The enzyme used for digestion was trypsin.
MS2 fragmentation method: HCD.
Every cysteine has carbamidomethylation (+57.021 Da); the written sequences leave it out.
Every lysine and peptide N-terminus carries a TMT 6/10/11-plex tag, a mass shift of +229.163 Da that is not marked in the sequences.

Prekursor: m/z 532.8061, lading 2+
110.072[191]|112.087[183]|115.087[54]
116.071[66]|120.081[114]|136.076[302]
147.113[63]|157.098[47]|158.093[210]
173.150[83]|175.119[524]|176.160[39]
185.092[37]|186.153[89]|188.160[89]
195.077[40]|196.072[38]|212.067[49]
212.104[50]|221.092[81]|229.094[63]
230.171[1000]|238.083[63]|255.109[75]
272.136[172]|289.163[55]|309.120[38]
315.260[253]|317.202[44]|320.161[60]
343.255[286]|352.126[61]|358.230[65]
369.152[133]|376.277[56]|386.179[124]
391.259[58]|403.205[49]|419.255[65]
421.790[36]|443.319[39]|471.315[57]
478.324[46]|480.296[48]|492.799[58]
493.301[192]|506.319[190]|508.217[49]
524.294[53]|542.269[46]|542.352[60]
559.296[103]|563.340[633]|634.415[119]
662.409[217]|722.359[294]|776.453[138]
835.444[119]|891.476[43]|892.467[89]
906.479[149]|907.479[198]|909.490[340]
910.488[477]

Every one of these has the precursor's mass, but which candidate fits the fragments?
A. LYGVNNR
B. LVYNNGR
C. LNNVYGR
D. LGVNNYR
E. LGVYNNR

A

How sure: 0.99
Peaks accounted for: y1 at 175.119, y2 at 289.163, y3 at 403.205, y5 at 559.296, y6 at 722.359, b1 at 343.255, b2 at 506.319, b3 at 563.340, b4 at 662.409, b5 at 776.453, y1-NH3 at 158.093, y2-NH3 at 272.136, y3-NH3 at 386.179, y5-NH3 at 542.269, a1 at 315.260, a2 at 478.324, a4 at 634.415, prec-NH3(2+) at 524.294, int. GV at 157.098, int. YG at 221.092, int. NN at 229.094, int. YGV at 320.161, immonium R-NH3 at 112.087, immonium Y at 136.076, whole tag at 230.171